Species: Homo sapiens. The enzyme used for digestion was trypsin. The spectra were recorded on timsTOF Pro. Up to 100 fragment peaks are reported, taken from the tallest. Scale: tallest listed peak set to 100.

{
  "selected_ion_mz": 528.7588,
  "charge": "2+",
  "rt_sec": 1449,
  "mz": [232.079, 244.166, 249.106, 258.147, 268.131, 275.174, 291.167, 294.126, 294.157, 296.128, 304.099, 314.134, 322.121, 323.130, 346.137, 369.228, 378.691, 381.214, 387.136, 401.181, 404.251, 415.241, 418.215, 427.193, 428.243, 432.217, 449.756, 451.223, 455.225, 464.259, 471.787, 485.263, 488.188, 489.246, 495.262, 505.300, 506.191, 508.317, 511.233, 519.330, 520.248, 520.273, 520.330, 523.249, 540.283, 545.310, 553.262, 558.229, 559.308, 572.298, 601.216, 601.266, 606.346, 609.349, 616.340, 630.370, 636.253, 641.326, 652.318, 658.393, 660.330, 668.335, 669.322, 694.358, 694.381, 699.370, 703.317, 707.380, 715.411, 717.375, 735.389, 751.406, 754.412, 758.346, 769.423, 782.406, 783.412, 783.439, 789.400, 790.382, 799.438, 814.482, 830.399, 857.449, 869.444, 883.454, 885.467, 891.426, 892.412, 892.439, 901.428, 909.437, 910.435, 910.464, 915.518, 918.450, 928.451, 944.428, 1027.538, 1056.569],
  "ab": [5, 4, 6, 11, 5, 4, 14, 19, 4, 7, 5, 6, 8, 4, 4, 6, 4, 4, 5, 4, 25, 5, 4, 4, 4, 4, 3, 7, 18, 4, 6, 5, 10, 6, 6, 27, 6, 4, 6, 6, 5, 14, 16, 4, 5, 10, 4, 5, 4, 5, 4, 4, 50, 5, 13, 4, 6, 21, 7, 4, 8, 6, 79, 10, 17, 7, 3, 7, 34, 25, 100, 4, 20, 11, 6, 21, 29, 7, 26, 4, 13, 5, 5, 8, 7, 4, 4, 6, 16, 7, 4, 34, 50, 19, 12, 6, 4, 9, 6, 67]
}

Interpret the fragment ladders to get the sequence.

Neutral precursor mass: 1055.503 Da, from m/z 528.7588 at charge 2+.

Starting from water plus a proton (19.018), the y series reads from the C-terminus:
y ion 291.167: +272.149 = residues left unassigned
y ion 404.251: +113.084 = L/I
y ion 505.300: +101.049 = T
y ion 606.346: +101.046 = T
y ion 735.389: +129.043 = E
y ion 909.437: +174.048 = C(+71.04)
From the last y ion up to MH+: 147.07 = F

What the steps support is FC[+71.0371]ETTL{272.149}; they leave the rest open. Read L as L or I.

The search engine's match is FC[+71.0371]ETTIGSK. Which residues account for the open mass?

272.149: GSK, 272.148 by calculation
The peptide's calculated mass is 1055.496 Da.

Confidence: 0.99
Identified fragments:
735.389	y7
606.346	y6
909.437	y8
505.300	y5
717.375	y7-H2O
404.251	y4
294.126	a2
455.225	y8^2+
892.412	y8-NH3
291.167	y3
258.147	int IGS
322.121	b2
891.426	y8-H2O
506.191	int C[+71.0371]ETT